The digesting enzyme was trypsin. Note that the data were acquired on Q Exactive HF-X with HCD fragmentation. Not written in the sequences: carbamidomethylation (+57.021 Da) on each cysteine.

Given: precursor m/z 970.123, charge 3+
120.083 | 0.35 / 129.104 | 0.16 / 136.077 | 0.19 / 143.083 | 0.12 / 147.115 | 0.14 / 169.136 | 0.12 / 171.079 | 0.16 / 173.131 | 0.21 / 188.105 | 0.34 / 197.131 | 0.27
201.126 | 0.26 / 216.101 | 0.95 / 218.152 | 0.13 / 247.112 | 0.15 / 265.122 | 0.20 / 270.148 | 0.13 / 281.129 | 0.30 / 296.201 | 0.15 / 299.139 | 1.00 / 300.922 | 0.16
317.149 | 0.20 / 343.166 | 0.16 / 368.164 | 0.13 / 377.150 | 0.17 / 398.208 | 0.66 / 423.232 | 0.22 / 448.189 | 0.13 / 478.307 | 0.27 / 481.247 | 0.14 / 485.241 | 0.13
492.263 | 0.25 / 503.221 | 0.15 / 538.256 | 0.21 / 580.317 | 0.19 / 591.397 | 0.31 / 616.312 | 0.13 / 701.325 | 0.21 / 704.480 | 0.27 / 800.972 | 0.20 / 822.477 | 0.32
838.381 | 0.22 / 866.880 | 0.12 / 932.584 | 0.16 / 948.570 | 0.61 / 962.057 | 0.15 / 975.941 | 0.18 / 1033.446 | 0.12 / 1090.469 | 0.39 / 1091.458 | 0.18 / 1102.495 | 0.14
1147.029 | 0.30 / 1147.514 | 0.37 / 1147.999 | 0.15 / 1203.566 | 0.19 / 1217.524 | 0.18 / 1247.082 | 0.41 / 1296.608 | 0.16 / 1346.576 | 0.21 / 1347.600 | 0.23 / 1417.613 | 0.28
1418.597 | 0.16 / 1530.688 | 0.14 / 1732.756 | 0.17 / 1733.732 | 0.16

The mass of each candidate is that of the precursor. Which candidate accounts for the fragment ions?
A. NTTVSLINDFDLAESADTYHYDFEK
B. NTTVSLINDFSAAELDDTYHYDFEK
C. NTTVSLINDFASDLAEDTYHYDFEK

The peptide is NTTVSLINDFASDLAEDTYHYDFEK (C).

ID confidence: 0.99
Peak labels: 120.083 imm F, 129.104 y(1)-H2O, 136.077 imm Y, 147.115 y(1), 173.131 int. TV-CO, 188.105 a(2), 201.126 int. TV, 216.101 b(2), 247.112 int. TY-H2O, 265.122 int. TY, 299.139 b(3)-H2O, 317.149 b(3), 343.166 int. IND, 377.150 int. NDF, 398.208 b(4)-H2O, 423.232 y(3), 448.189 int. NDFA, 485.241 b(5)-H2O, 538.256 y(4), 701.325 y(5), 838.381 y(6), 866.880 y(14)²⁺, 975.941 y(16)²⁺, 1033.446 y(17)²⁺, 1090.469 y(18)²⁺, 1102.495 y(8), 1147.029 y(19)²⁺, 1203.566 y(20)²⁺, 1217.524 y(9), 1247.082 y(21)²⁺, 1296.608 y(22)²⁺, 1346.576 y(10), 1417.613 y(11), 1530.688 y(12), 1732.756 y(14)